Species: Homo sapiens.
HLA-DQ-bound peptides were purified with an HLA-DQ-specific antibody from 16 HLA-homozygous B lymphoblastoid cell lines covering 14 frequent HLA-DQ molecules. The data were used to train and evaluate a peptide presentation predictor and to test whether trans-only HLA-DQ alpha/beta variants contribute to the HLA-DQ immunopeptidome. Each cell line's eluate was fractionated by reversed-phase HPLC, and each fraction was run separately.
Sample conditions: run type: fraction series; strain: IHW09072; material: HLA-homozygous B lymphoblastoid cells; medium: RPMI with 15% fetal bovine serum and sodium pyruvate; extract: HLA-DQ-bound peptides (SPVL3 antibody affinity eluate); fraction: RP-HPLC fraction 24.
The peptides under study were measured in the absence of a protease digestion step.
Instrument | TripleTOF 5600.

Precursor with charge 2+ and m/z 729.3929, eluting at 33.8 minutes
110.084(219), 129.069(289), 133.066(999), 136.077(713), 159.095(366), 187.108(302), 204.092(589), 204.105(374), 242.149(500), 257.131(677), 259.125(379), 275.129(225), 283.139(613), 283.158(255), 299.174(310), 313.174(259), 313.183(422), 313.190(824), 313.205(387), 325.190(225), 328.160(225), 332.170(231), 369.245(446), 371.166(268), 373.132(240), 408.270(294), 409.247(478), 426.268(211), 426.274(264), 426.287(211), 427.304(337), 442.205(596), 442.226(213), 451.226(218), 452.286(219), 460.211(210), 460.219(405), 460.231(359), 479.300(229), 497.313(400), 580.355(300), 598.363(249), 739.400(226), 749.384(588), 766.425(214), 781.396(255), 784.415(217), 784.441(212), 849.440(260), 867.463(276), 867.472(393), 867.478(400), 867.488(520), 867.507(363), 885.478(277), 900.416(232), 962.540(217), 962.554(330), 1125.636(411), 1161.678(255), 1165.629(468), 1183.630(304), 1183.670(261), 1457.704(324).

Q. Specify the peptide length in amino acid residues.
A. Residues: 14.

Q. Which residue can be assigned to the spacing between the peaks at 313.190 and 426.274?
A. A difference of 113.084 is observed; it matches leucine or isoleucine (L/I), residue mass 113.084.

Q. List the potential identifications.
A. QLALATWTIQGAAN
Probability: 0.99

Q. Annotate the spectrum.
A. 133.066 is y1; 159.095 is immonium W; 204.092 is y2; 242.149 is b2; 257.131 is y3-H2O; 275.129 is y3; 299.174 is internal IQG; 313.190 is b3; 328.160 is internal QGAA; 332.170 is y4; 408.270 is b4-H2O; 409.247 is b4-NH3; 426.274 is b4; 460.219 is y5; 479.300 is b5-H2O; 497.313 is b5; 580.355 is b6-H2O; 598.363 is b6; 766.425 is b7-H2O; 784.441 is b7; 867.472 is b8-H2O; 885.478 is b8; 1165.629 is b11-H2O; 1183.630 is b11

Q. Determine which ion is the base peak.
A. m/z 133.066 is labelled y1, which refers to the last residue (N), charge 1+.